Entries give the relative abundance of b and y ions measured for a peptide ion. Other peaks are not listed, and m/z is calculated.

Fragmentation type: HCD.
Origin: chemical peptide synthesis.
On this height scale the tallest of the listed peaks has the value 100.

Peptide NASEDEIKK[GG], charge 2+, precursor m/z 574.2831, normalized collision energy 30
186.087 ... 57 b2,
261.156 ... 18 y1,
273.119 ... 8 b3,
389.251 ... 27 y2,
481.743 ... 6 y7++,
502.335 ... 19 y3,
517.262 ... 11 y8++,
631.377 ... 11 y4,
746.404 ... 40 y5,
875.447 ... 28 y6,
962.479 ... 100 y7,
1033.516 ... 7 y8

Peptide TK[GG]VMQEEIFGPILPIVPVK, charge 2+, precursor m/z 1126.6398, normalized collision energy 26
147.113 ... 4 y1,
343.234 ... 100 y3,
344.193 ... 20 b2,
442.302 ... 23 y4,
443.261 ... 35 b3,
574.302 ... 25 b4,
652.439 ... 78 y6,
702.360 ... 19 b5,
765.523 ... 16 y7,
800.924 ... 3 b13++,
831.403 ... 26 b6,
955.526 ... 3 b16++,
960.445 ... 27 b7,
975.660 ... 36 y9,
1032.682 ... 95 y10,
1053.587 ... 4 b18++,
1073.530 ... 58 b8,
1179.750 ... 87 y11,
1220.598 ... 63 b9,
1277.620 ... 29 b10,
1292.834 ... 27 y12,
1421.877 ... 27 y13,
1487.756 ... 12 b12,
1550.919 ... 21 y14,
1600.840 ... 35 b13,
1678.978 ... 13 y15,
1810.018 ... 21 y16,
1810.977 ... 13 b15,
1909.087 ... 12 y17,
1910.046 ... 27 b16

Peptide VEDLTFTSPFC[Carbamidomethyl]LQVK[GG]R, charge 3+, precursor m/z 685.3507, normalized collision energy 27
175.119 ... 17 y1,
229.118 ... 58 b2,
344.145 ... 62 b3,
417.257 ... 32 y2,
457.229 ... 14 b4,
516.325 ... 41 y3,
532.787 ... 4 y7++,
558.277 ... 14 b5,
581.313 ... 100 y8++,
624.830 ... 57 y9++,
644.384 ... 56 y4,
675.353 ... 25 y10++,
748.888 ... 45 y11++,
757.468 ... 39 y5,
799.411 ... 49 y12++,
855.953 ... 12 y13++,
913.467 ... 34 y14++,
917.499 ... 38 y6,
977.988 ... 7 y15++,
1064.567 ... 15 y7,
1161.620 ... 73 y8,
1248.652 ... 25 y9,
1349.699 ... 15 y10

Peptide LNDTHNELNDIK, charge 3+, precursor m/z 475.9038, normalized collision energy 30
147.113 ... 59 y1,
228.134 ... 14 b2,
260.197 ... 100 y2,
343.161 ... 9 b3,
375.224 ... 8 y3,
412.680 ... 3 b7++,
489.267 ... 20 y4,
491.751 ... 35 y8++,
526.244 ... 1 b9++,
542.275 ... 34 y9++,
599.789 ... 38 y10++,
602.351 ... 16 y5,
656.810 ... 76 y11++,
731.393 ... 12 y6,
824.353 ... 22 b7,
845.436 ... 35 y7,
937.437 ... 4 b8,
982.495 ... 11 y8,
1083.543 ... 2 y9,
1166.507 ... 5 b10

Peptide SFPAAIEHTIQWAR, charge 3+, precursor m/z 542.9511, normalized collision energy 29
175.119 ... 6 y1,
235.108 ... 18 b2,
246.156 ... 2 y2,
432.235 ... 10 y3,
456.246 ... 9 y7++,
520.767 ... 7 y8++,
560.294 ... 22 y4,
577.309 ... 10 y9++,
612.828 ... 44 y10++,
648.346 ... 44 y11++,
673.378 ... 16 y5,
696.873 ... 100 y12++,
774.426 ... 21 y6,
911.485 ... 18 y7,
1040.527 ... 19 y8,
1153.611 ... 4 y9,
1224.648 ... 3 y10

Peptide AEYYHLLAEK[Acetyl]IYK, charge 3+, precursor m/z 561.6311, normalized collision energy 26
147.113 ... 3 y1,
201.087 ... 24 b2,
310.176 ... 6 y2,
423.260 ... 2 y3,
578.840 ... 29 y9++,
593.366 ... 3 y4,
660.372 ... 15 y10++,
664.273 ... 3 b5,
722.408 ... 6 y5,
741.903 ... 100 y11++,
777.357 ... 3 b6,
793.445 ... 18 y6,
806.424 ... 27 y12++,
890.441 ... 2 b7,
906.529 ... 16 y7,
1019.614 ... 11 y8,
1156.672 ... 3 y9

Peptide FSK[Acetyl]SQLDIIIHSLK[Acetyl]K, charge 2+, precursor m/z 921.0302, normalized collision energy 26
317.218 ... 13 y2,
405.213 ... 12 b3,
430.302 ... 13 y3,
517.334 ... 33 y4,
620.304 ... 13 b5,
654.393 ... 59 y5,
733.388 ... 13 b6,
767.477 ... 53 y6,
803.980 ... 52 y13++,
847.496 ... 36 y14++,
847.977 ... 31 b14++,
848.415 ... 29 b7,
880.561 ... 54 y7,
961.499 ... 13 b8,
993.646 ... 35 y8,
1074.583 ... 14 b9,
1108.672 ... 100 y9,
1221.757 ... 51 y10,
1324.726 ... 12 b11,
1349.815 ... 14 y11,
1436.847 ... 61 y12

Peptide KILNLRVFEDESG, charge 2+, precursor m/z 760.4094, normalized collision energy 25
163.071 ... 18 y2,
242.186 ... 16 b2,
292.114 ... 5 y3,
355.270 ... 9 b3,
407.141 ... 4 y4,
469.313 ... 2 b4,
492.821 ... 3 b8++,
536.183 ... 7 y5,
557.343 ... 23 b9++,
582.397 ... 5 b5,
614.856 ... 71 b10++,
679.377 ... 100 b11++,
683.252 ... 6 y6,
722.893 ... 69 b12++,
738.498 ... 9 b6,
782.320 ... 3 y7,
837.567 ... 10 b7,
938.421 ... 11 y8,
984.635 ... 14 b8,
1051.505 ... 9 y9,
1113.678 ... 9 b9,
1165.548 ... 18 y10,
1228.705 ... 7 b10,
1278.632 ... 46 y11,
1357.747 ... 5 b11,
1391.717 ... 14 y12